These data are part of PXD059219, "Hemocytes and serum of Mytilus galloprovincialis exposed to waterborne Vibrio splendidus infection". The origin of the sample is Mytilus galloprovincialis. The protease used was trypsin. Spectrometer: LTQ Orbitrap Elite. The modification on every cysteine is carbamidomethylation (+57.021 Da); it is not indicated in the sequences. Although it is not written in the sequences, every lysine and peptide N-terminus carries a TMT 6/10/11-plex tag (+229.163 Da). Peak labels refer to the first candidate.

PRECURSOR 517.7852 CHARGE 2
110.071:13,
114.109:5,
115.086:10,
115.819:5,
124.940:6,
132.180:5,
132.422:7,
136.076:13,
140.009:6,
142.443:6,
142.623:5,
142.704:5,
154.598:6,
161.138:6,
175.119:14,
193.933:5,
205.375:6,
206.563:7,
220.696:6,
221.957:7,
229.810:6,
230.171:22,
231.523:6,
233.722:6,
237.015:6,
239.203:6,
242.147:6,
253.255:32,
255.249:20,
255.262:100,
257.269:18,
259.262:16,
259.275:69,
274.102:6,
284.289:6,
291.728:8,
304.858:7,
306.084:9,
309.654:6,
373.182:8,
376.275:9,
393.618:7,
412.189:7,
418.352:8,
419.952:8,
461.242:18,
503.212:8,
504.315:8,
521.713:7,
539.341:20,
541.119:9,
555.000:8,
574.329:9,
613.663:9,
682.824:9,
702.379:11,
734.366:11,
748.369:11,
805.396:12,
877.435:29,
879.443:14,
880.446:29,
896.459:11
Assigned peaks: 230.171 is tag ion, 461.242 is b2, 175.119 is y1, 734.366 is y7, 702.379 is b5, 574.329 is b3, 373.182 is y4-17
Proposed sequence: ACLAGGTR, probability 60% / something else, probability 40%
Precursor neutral mass: 1033.556 Da